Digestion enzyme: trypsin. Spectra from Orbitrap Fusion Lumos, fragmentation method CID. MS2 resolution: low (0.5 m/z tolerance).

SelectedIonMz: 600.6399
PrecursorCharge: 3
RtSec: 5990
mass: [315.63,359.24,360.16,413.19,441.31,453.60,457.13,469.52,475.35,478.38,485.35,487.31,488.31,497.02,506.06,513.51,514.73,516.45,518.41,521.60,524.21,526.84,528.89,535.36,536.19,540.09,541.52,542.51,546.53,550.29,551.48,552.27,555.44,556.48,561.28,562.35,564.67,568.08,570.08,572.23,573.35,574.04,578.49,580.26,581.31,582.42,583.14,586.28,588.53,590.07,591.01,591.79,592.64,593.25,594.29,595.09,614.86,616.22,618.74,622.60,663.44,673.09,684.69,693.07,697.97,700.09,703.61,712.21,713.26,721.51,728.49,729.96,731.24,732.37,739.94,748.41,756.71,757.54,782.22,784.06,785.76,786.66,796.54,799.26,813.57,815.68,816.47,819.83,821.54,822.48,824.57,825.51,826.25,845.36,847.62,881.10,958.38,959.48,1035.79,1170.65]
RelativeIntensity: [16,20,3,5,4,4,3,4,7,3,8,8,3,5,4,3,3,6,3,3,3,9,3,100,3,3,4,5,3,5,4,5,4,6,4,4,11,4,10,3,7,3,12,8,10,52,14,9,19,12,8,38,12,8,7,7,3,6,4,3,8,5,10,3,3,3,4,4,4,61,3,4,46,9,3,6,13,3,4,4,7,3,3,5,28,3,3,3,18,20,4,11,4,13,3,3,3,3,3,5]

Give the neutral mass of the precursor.
With 1.00728 as the proton mass, (m/z − 1.00728) × 3 = 1798.898 Da.

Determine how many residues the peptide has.
14 amino acid residues.

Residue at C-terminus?
Arginine, R.

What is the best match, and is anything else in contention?
[TMT6plex]-EGAEDNLPDRDALR
Confidence: almost certain, 99%

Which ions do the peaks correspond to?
{"315.63": "y5++", "359.24": "y3 or b1", "487.31": "b3", "488.31": "b3 isotope", "535.36": "y9++", "593.25": "y10++", "616.22": "b4", "721.51": "y13++ or b11++", "731.24": "b5", "732.37": "b5 isotope", "756.71": "b12++", "813.57": "b13++", "825.51": "y7-NH3", "845.36": "b6", "958.38": "b7", "1170.65": "b9"}

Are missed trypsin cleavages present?
1, located after R10.

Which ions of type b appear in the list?
b3, b4, b5, b6, b7, b9, b12 and b13.

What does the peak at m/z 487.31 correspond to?
Ion: b3. m/z: 487.31. Corresponds to the first 3 residues (EGA), charge 1+.